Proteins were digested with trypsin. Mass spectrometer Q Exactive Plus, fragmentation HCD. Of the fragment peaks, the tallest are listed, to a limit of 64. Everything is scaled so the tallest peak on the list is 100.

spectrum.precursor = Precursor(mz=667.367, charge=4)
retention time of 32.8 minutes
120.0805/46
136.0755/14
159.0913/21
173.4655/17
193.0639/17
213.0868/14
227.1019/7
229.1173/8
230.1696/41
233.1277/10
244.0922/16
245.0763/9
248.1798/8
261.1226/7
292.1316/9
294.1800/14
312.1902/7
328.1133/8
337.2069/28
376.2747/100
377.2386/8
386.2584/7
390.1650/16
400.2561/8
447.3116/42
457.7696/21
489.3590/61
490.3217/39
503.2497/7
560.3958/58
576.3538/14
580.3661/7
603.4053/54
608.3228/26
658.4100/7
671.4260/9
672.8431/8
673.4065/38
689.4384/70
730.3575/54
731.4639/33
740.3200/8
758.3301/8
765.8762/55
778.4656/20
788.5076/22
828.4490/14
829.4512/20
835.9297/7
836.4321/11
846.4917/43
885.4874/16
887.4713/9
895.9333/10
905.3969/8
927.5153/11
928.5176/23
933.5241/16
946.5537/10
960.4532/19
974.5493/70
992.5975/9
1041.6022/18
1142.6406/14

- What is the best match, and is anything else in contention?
  (tmt)-FLLQDQPAGTGTSEGFVEALK(tmt) (confidence 99%)

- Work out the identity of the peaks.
  120.0805 immonium F | 229.1173 VE internal | 230.1696 whole tag | 244.0922 QD internal | 376.2747 y1 | 377.2386 b1 | 489.3590 y2 | 490.3217 b2 | 560.3958 y3 | 603.4053 b3 | 671.4260 y4-H2O | 689.4384 y4 | 731.4639 b4 | 788.5076 y5 | 846.4917 b5 | 946.5537 a6 | 974.5493 b6 | 992.5975 y7 | 1142.6406 b8

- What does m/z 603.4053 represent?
  For m/z 603.4053, the assignment is b3: the first 3 residues (FLL), charge 1+.

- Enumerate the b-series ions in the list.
  b1, b2, b3, b4, b5, b6 and b8.

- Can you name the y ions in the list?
  y1, y2, y3, y4, y5 and y7.